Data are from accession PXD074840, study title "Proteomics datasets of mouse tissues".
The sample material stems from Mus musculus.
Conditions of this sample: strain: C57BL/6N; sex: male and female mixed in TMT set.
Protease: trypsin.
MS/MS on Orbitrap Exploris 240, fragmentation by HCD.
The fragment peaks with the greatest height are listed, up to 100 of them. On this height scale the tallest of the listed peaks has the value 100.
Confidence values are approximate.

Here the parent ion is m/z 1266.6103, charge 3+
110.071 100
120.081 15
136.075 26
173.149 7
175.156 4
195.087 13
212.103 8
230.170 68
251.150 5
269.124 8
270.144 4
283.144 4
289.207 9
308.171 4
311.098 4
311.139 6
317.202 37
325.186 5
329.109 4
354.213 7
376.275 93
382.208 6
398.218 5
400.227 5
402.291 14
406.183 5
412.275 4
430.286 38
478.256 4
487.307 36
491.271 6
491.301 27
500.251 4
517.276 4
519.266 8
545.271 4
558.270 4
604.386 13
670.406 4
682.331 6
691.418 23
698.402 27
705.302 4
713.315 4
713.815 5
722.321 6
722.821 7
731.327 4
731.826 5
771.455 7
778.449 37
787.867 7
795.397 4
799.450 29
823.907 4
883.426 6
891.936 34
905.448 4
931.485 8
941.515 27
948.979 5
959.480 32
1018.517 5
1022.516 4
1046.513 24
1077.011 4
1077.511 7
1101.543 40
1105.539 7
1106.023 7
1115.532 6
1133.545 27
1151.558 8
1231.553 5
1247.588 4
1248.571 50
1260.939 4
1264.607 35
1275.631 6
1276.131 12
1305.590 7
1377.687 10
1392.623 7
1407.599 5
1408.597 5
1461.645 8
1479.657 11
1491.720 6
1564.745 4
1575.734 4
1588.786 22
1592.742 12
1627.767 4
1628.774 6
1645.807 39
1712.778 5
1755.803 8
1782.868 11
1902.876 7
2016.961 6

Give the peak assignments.
376.275 [y1] | 491.301 [y2] | 604.386 [y3] | 691.418 [y4] | 778.449 [y5] | 941.515 [y6] | 1101.543 [y7] | 1264.607 [y8] | 1377.687 [y9] | 1491.720 [y10] | 1588.786 [y11] | 1645.807 [y12] | 1782.868 [y13] | 891.936 [y13 2+] | 1275.631 [y20 2+] | 317.202 [b1] | 430.286 [b2] | 487.307 [b3] | 698.402 [b5] | 799.450 [b6] | 959.480 [b7] | 1046.513 [b8] | 1133.545 [b9] | 1248.571 [b10] | 1305.590 [b11] | 1392.623 [b12] | 1479.657 [b13] | 1592.742 [b14] | 1755.803 [b15] | 1902.876 [b16] | 1077.011 [b18 2+] | 1247.588 [y8-NH3] | 1628.774 [y12-NH3] | 883.426 [y13-NH3 2+] | 412.275 [b2-H2O] | 1115.532 [b9-H2O] | 1231.553 [b10-NH3] | 1461.645 [b13-H2O] | 289.207 [a1] | 402.291 [a2] | 670.406 [a5] | 771.455 [a6] | 931.485 [a7] | 1018.517 [a8] | 1564.745 [a14] | 1260.939 [prec-NH3 3+] | 195.087 [internal-HG] | 212.103 [internal-PN] | 251.150 [internal-IH] | 269.124 [internal-GPN] | 283.144 [internal-YF-CO] | 308.171 [internal-IHG] | 311.139 [internal-YF] | 325.186 [internal-PNL] | 382.208 [internal-LGPN] | 398.218 [internal-FIH] | 406.183 [internal-HGPN] | 110.071 [imm(H)] | 120.081 [imm(F)] | 136.075 [imm(Y)] | 230.170 [tag ion] | 1077.511 [b18 2+ 13C] | 1276.131 [y20 2+ 13C]

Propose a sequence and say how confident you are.
[TMT6plex]-SLGPNTC[Carbamidomethyl]SSN[Deamidated]GSSLYFIHGPNLYC[Carbamidomethyl]YSSIDK[TMT6plex]
How sure: 99%

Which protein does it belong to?
Hemopexin (Hpx, Q91X72), residues 410 to 439.

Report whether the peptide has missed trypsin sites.
No, none.

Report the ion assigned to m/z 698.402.
The m/z 698.402 peak is b5, meaning the first 5 residues (SLGPN), charge 1+.